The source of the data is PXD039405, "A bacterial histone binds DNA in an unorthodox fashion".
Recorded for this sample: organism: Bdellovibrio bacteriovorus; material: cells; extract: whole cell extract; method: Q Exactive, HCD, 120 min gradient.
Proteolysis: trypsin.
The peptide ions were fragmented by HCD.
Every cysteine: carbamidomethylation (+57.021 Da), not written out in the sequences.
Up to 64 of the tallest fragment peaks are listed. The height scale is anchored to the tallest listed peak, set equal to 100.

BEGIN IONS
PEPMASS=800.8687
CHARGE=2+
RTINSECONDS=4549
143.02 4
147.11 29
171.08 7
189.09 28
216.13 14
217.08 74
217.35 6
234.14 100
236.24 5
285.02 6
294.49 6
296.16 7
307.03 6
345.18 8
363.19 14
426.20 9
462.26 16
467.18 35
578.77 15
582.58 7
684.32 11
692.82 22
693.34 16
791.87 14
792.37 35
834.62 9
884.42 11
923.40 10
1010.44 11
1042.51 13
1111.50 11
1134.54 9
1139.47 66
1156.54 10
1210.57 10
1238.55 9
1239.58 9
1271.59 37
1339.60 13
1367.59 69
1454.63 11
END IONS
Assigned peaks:
y1 147.11
y2 234.14
y3 363.19
y4 462.26
y6 684.32
y8 884.42
y10 1042.51
y11 1156.54
y11^2+ 578.77
y12 1271.59
y13^2+ 692.82
b2 217.08
b11 1139.47
b12 1238.55
b13 1367.59
b14 1454.63
y2-18 216.13
y3-18 345.18
a2 189.09
a13 1339.60
precursor-18^2+ 791.87
precursor-17^2+ 792.37
E(na)VES internal 467.18
Sequences that fit:
#1 SELDNGTVTAEVESK and a sodium ion in place of a proton (+21.982 Da), position not fixed by the fragments	90%
Source protein: Major outer membrane protein (Bd0427, Q6MQN4); Organism: Bdellovibrio bacteriovorus; Measured neutral mass: 1599.723 Da